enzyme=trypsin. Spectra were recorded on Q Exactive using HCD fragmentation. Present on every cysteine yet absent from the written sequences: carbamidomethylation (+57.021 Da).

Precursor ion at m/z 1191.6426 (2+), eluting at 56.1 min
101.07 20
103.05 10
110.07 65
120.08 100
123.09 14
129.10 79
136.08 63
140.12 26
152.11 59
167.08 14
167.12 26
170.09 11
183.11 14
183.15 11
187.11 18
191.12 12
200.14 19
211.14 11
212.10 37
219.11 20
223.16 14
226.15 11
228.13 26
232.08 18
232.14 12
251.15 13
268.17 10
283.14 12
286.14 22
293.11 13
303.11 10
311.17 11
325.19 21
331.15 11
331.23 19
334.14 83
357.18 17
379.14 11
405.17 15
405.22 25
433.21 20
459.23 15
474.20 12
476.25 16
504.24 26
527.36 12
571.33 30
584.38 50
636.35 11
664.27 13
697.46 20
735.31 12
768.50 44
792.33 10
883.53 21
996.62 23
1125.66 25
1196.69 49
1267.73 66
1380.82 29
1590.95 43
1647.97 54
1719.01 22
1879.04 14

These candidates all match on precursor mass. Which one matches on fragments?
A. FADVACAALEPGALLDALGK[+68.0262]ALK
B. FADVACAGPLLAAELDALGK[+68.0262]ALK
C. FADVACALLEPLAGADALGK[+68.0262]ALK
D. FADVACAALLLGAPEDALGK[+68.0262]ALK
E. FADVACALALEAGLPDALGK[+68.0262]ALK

Select B (FADVACAGPLLAAELDALGK[+68.0262]ALK). b and y ions matched to peaks: 16 for A, 22 for B, 15 for C, 15 for D and 15 for E.

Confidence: 99%
Matched peaks:
m/z 331.23: y3 +ALK
m/z 527.36: y4 +K[+68.0262]
m/z 584.38: y5 +G
m/z 697.46: y6 +L
m/z 768.50: y7 +A
m/z 883.53: y8 +D
m/z 996.62: y9 +L
m/z 1125.66: y10 +E
m/z 1196.69: y11 +A
m/z 1267.73: y12 +A
m/z 1380.82: y13 +L
m/z 1590.95: y15 +PL
m/z 1647.97: y16 +G
m/z 1719.01: y17 +A
m/z 1879.04: y18 +C
m/z 219.11: b2 +FA
m/z 334.14: b3 +D
m/z 433.21: b4 +V
m/z 504.24: b5 +A
m/z 664.27: b6 +C
m/z 735.31: b7 +A
m/z 792.33: b8 +G
m/z 129.10: y1-H2O
m/z 191.12: a2
m/z 476.25: a5
m/z 183.15: int(PL-CO)
m/z 211.14: int(PL)
m/z 232.08: int(AC)
m/z 268.17: int(K[+68.0262]A)
m/z 286.14: int(ADV)
m/z 303.11: int(ACA)
m/z 325.19: int(GK[+68.0262]A)
m/z 331.15: int(VAC)
m/z 357.18: int(ADVA)
m/z 120.08: immonium F